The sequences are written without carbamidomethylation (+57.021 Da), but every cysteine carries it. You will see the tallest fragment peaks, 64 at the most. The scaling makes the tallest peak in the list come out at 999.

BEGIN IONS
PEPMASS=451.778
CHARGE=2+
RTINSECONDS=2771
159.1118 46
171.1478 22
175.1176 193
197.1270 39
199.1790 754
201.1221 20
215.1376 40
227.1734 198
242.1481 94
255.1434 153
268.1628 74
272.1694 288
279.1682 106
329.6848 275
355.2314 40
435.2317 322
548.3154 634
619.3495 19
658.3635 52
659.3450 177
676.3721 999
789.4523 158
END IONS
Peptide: LLQLYPR
Assignment confidence: toss-up, 50%
Other possibilities: IIQLYPR [toss-up, 50%]
The I/L forms fit the peaks equally well.
Observed mass: 901.541 Da
Annotated peaks under the best match: 175.1176 -> y1, 199.1790 -> a2, 227.1734 -> b2, 242.1481 -> int(LQ), 255.1434 -> y2-NH3, 272.1694 -> y2, 355.2314 -> b3, 435.2317 -> y3, 548.3154 -> y4, 659.3450 -> y5-NH3, 676.3721 -> y5, 789.4523 -> y6

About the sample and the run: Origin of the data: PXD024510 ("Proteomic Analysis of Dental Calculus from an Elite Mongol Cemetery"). Sample details: organism: Homo sapiens; material: dental calculus (archaeological); extract: SP3 protein extraction, trypsin digest. Proteolysis was carried out with trypsin. MS instrument: Q Exactive.